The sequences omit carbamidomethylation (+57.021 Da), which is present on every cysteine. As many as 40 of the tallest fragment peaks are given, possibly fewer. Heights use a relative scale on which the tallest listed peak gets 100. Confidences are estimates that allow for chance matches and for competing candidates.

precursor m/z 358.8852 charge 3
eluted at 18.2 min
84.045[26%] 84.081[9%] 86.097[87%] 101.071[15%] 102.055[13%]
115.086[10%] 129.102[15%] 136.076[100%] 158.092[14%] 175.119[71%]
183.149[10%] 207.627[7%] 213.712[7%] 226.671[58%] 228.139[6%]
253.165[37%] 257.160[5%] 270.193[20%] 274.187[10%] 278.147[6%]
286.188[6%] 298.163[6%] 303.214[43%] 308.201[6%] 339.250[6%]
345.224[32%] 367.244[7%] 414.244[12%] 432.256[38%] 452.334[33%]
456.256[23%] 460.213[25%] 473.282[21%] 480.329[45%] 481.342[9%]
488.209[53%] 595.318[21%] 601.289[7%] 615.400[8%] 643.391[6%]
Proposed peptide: LRPLYEKR
Posterior probability: 0.99
Elemental formula: C49H83N15O12; Theoretical neutral mass: 1073.6346 Da; Mass error: -0.7 ppm; Cleavages seen: 6 of 7; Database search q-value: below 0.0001; Source protein: 40S ribosomal protein S6 (DPMN_110450, A0A9D4KD07); Measured neutral mass: 1073.634 Da; Order not shown by the fragments: L1-R2
Peak annotations:
175.119,y1
303.214,y2
432.256,y3
595.318,y4
298.163,y4(2+)
270.193,b2
367.244,b3
480.329,b4
643.391,b5
158.092,y1-NH3
286.188,y2-NH3
414.244,y3-H2O
207.627,y3-H2O(2+)
253.165,b2-NH3
339.250,a3
452.334,a4
615.400,a5
84.045,imm(E-H2O)
84.081,imm(K-NH3)
86.097,imm(L/I)
102.055,imm(E)
136.076,imm(Y)

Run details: This sample is of Dreissena polymorpha origin. Protease for the digest: trypsin. The peptides were measured on Q Exactive HF.